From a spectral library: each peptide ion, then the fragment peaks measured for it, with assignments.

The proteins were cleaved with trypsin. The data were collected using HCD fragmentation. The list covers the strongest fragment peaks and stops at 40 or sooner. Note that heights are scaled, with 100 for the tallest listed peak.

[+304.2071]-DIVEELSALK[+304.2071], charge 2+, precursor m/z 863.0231
110.07  18%
156.08  17%
169.13  14%
197.13  10%
230.17  48%
232.18  13%
305.21  34% = cleaved tag
323.23  30%
388.29  12%
418.30  13%
420.24  79% = b1
451.32  100% = y1
505.33  12% = a2
533.33  47% = b2
548.37  22%
564.40  34% = y2
604.40  10% = a3
632.39  41% = b3
635.44  23% = y3
653.36  38%
722.47  43% = y4
724.43  12%
752.43  53%
761.43  35% = b4
835.56  21% = y5
890.48  51% = b5
948.54  11%
964.60  16% = y6
1003.56  35% = b6
1072.58  18% = b7-H2O
1090.60  21% = b7
1093.64  22% = y7
1143.62  30% = b8-H2O
1161.63  21% = b8
1192.71  12% = y8
1274.72  18% = b9
1564.89  18%
1565.90  21%
1567.91  35%
1569.92  28%
Match probability: 99%

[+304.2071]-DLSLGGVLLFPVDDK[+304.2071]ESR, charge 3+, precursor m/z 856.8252
120.08  22% = imm(F)
230.17  29%
262.15  29% = y2
305.21  18% = cleaved tag
395.74  20%
412.25  17% = y4(2+)
420.24  41% = b1
424.25  21%
451.32  30%
452.28  46%
469.77  19% = y5(2+)
473.78  19%
533.33  20% = b2
565.37  57%
620.36  32% = b3
625.34  32% = y8(2+)
647.44  20%
678.45  80%
698.87  16% = y9(2+)
733.44  22% = b4
790.47  15% = b5
791.53  69%
823.50  24% = y4
825.03  14%
825.53  97%
847.48  95% = b6
859.52  69%
923.52  42%
938.52  23% = y5
946.55  72% = b7
972.61  22%
1059.64  40% = b8
1172.72  18% = b9
1204.66  15%
1206.67  25%
1249.67  100% = y8
1396.74  34% = y9
1489.91  13%
1509.82  17% = y10
1623.91  13%
Match probability: 99%

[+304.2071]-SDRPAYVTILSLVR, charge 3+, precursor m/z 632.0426
110.07  13%
112.09  15% = imm(R-NH3)
115.09  11%
120.08  13%
136.08  28% = imm(Y)
142.10  10%
158.09  14% = y1-NH3
169.10  10% = int(PA)
175.12  100% = y1
201.12  10% = int(VT)
230.17  10%
257.16  18% = y2-NH3
332.19  23% = b3(2+)
372.20  12% = b4-NH3(2+)
451.32  10%
474.30  12% = y4
507.28  16% = b2
587.39  15% = y5
597.83  23% = b8(2+)
646.35  24% = b3-NH3
654.37  26% = b9(2+)
685.92  10% = y12-NH3(2+)
694.43  29% = y12(2+)
694.93  32% = y12(2+) iso1
700.47  14% = y6
710.91  24% = b10(2+)
745.42  18% = b11-H2O(2+)
754.43  22% = b11(2+)
801.52  33% = y7
814.44  20% = b5-NH3
858.98  17%
860.99  18%
866.99  15%
867.49  53%
867.99  66%
869.50  68%
900.59  21% = y8
1063.65  15% = y9
1134.69  10% = y10
1231.74  55% = y11
Match probability: 99%

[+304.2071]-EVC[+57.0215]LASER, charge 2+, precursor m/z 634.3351
112.09  9% = imm(R-NH3)
116.07  7%
158.09  11% = y1-NH3
169.13  6%
175.12  75% = y1
217.08  7%
217.14  6%
230.17  12%
260.11  6%
274.12  8%
304.16  7% = y2
305.21  7% = cleaved tag
345.16  9% = int(C[+57.0215]LA)
347.18  6%
373.19  7% = int(VC[+57.0215]L)
374.17  9% = y3-NH3
391.19  6% = y3
434.26  24% = b1
445.20  6% = y4-NH3
462.23  8% = y4
533.33  20% = b2
575.31  8% = y5
602.35  11%
693.36  34% = b3
735.35  10% = y6
806.44  15% = b4
834.41  35% = y7
877.48  13% = b5
1038.50  13%
1089.51  14%
1092.52  7%
1093.52  14%
1094.52  17%
1106.53  50%
1107.53  100%
1110.54  64%
1111.54  92%
1112.55  98%
1136.53  6%
1139.53  6%
Match probability: 99%

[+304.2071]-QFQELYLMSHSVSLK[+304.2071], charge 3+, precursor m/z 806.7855
110.07  97% = imm(H)
120.08  27% = imm(F)
136.08  56% = imm(Y)
225.10  23% = int(SH)
230.17  28%
233.18  17%
305.21  32% = cleaved tag
388.29  16%
419.23  27%
419.26  16%
430.75  31%
433.27  25% = b1
440.28  100%
444.75  89%
451.32  88% = y1
475.77  24%
485.27  32%
494.28  22%
518.33  20%
549.27  32%
550.82  17%
564.41  33% = y2
580.34  15% = b2
636.37  24%
651.44  66% = y3
654.38  50%
707.16  20%
708.40  15% = b3
750.51  33% = y4
825.92  16% = b11-H2O(2+)
837.44  65% = b4
837.53  51% = y5
950.53  66% = b5
972.55  17%
973.05  26%
974.59  17% = y6
1061.63  21% = y7
1113.59  52% = b6
1226.68  28% = b7
1426.74  18% = b9-H2O
Match probability: 99%

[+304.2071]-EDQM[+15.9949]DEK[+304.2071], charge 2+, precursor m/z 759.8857
230.17  17%
232.18  3%
233.18  8%
305.21  16% = cleaved tag
347.24  4%
388.29  4%
406.26  5% = a1
434.26  16% = b1
451.32  16% = y1
549.28  32% = b2
580.36  25% = y2
649.35  8% = a3
677.34  12% = b3
685.36  8%
695.39  10% = y3
718.88  4%
727.89  100% = precursor-CH4SO(2+)
752.37  4%
778.43  8% = y4-CH4SO
821.39  6%
875.41  20% = b5-CH4SO
889.46  4%
906.49  10% = y5-CH4SO
939.41  5% = b5
987.10  4%
1004.45  9% = b6-CH4SO
1021.51  7% = y6-CH4SO
1150.56  5%
1225.60  6%
1276.61  5%
1280.62  4%
1293.63  14%
1294.63  28%
1297.64  17%
1298.64  22%
1299.65  26%
1358.62  7%
1361.64  4%
1362.64  5%
1363.64  6%
Match probability: 99%